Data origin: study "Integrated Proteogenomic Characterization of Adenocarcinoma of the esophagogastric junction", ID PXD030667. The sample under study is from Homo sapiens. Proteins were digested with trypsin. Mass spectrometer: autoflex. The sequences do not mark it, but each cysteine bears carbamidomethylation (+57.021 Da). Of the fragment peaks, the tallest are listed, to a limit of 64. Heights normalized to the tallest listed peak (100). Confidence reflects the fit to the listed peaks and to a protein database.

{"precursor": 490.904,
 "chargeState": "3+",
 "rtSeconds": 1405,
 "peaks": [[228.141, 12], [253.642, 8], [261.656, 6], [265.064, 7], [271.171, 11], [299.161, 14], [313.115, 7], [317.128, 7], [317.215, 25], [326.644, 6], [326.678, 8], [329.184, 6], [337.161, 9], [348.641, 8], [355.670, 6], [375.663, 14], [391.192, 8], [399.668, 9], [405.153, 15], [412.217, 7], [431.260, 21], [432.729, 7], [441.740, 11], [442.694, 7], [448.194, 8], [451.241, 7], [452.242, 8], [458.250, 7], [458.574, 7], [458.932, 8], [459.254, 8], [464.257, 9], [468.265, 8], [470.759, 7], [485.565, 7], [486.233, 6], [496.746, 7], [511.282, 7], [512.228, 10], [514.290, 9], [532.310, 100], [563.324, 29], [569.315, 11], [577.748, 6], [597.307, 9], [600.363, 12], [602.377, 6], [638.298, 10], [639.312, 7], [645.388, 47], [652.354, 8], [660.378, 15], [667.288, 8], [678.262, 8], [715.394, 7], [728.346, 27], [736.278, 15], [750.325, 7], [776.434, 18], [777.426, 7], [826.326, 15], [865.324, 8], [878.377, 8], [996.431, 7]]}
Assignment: RKS[+79.9663]NEMITNLGK (99%)
Mods: phosphorylation on S3; Chemical formula: C57H104N19O22PS; Monoisotopic mass: 1469.7062 Da; Matched intensity: 46%; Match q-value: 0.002; Protein match: tRNA (guanine(27)-N(2))-dimethyltransferase (TRMT1L, Q7Z2T5); Observed mass: 1469.690 Da; Order not shown by the fragments: R1-E5, L10-K12
Peak identities:
y3	317.215
y4	431.260
y5	532.310
y6	645.388
y7	776.434
b6	826.326
b9^2	577.748
y5-H2O	514.290
b4-H3PO4	468.265
b5-H3PO4	597.307
b5-NH3	678.262
b5-H3PO4^2	299.161
b6-H3PO4	728.346
b6-NH3^2	405.153
b8-NH3^2	512.228
p-H3PO4^3	458.250
internal-ITN	329.184